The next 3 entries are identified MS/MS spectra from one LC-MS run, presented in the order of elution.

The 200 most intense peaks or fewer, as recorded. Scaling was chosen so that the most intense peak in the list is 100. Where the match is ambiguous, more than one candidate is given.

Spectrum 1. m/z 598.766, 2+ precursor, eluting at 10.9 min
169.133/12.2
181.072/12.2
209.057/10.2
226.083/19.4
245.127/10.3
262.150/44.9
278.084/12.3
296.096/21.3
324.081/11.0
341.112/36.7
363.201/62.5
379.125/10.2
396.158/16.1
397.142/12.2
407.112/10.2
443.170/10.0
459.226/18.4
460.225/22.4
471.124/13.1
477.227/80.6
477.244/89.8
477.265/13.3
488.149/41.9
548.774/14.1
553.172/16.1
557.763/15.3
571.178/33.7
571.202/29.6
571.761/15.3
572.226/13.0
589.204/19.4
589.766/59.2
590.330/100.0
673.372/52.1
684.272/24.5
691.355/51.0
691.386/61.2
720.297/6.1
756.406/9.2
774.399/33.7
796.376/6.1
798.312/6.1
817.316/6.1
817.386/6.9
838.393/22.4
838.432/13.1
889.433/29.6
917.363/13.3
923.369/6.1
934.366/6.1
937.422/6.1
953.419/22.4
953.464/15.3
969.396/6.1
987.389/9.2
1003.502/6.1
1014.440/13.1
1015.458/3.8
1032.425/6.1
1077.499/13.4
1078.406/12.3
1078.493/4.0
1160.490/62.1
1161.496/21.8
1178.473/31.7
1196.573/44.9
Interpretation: ENDM[Oxidation]TLNTSR (0.99)
Mods: oxidation on M4
Backbone bonds with an ion: 7 of 9
Ion assignments: 226.083 b2-H2O; 245.127 y2-NH3; 262.150 y2; 341.112 b3-H2O; 363.201 y3; 459.226 y4-H2O; 460.225 y4-NH3; 477.227 y8^2; 477.244 y4; 488.149 b4-H2O; 589.204 b5-H2O; 589.766 parent-H2O^2; 590.330 y5; 673.372 y6-H2O; 691.386 y6; 720.297 b6; 817.316 b7-NH3; 838.393 y7; 917.363 b8-H2O; 953.419 y8

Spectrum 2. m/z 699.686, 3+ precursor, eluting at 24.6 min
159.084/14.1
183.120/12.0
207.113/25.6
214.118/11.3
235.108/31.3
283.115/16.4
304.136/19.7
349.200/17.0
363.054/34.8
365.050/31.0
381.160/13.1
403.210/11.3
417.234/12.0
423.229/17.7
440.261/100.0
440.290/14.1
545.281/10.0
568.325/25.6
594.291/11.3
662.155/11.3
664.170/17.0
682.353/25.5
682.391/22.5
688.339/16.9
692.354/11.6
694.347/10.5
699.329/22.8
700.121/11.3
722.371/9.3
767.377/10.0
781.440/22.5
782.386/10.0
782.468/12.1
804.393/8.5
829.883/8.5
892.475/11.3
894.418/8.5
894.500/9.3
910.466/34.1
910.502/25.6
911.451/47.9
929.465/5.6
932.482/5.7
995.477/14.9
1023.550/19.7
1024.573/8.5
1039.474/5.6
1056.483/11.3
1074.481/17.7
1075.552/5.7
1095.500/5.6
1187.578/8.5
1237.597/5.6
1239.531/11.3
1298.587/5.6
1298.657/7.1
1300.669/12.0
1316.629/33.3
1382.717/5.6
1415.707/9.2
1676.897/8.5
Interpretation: AYSVGGYVNYLEVNQPPAR (0.90)
Mods: none
Backbone bonds with an ion: 8 of 18
Ion assignments: 207.113 a2; 214.118 internal VN; 235.108 b2; 304.136 b3-H2O; 423.229 y4-NH3; 440.261 y4; 568.325 y5; 682.353 y6; 781.440 y7; 892.475 y8-H2O; 894.418 b9-NH3; 910.466 y8; 1023.550 y9; 1056.483 b10-H2O; 1074.481 b10; 1187.578 b11; 1298.587 b12-H2O; 1300.669 y11; 1316.629 b12; 1382.717 y12-NH3; 1415.707 b13

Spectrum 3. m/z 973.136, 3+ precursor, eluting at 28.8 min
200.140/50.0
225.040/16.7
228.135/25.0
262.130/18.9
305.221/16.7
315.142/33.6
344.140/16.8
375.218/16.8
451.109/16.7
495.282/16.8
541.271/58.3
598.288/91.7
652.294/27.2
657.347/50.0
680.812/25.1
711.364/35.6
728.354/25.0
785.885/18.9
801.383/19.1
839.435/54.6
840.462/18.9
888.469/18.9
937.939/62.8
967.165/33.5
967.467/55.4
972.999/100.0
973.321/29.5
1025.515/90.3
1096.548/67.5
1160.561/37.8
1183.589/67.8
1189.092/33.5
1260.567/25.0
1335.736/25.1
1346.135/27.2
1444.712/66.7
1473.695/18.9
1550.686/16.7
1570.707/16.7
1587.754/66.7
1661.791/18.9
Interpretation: NLPGFQGSGDGSAATLGGFSAWQLGGSYSK (0.90)
Mods: none
Backbone bonds with an ion: 12 of 29
Ion assignments: 200.140 a2; 228.135 b2; 262.130 y5-H2O^2; 541.271 y5; 598.288 y6; 657.347 b6; 711.364 y7; 801.383 b8; 839.435 y8; 967.467 parent-NH3^3; 1025.515 y9; 1096.548 y10; 1183.589 y11; 1444.712 y14; 1473.695 b16; 1570.707 b18-NH3; 1587.754 b18

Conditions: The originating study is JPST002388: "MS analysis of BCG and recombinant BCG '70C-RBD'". The study checks expression of a recombinant fusion protein (MPB70 C-terminal region with the SARS-CoV-2 spike receptor-binding domain) in Mycobacterium bovis BCG. Culture filtrate and cell lysate of parental BCG and recombinant BCG 70C-RBD were separated by SDS-PAGE, and bands near 40 and 60 kDa were analysed by LC-MS/MS. Sauton medium cultures; culture filtrate and cell lysate separated by SDS-PAGE; 40 and 60 kDa bands excised, reduced, alkylated, in-gel trypsin digestion; nanoLC on TripleTOF 5600+ in data-dependent mode. Recorded for this sample: organism: Mycobacterium bovis BCG; medium: Sauton medium; extract: SDS-PAGE gel band, in-gel trypsin digest. Protease: trypsin. Acquisition was done on TripleTOF 5600.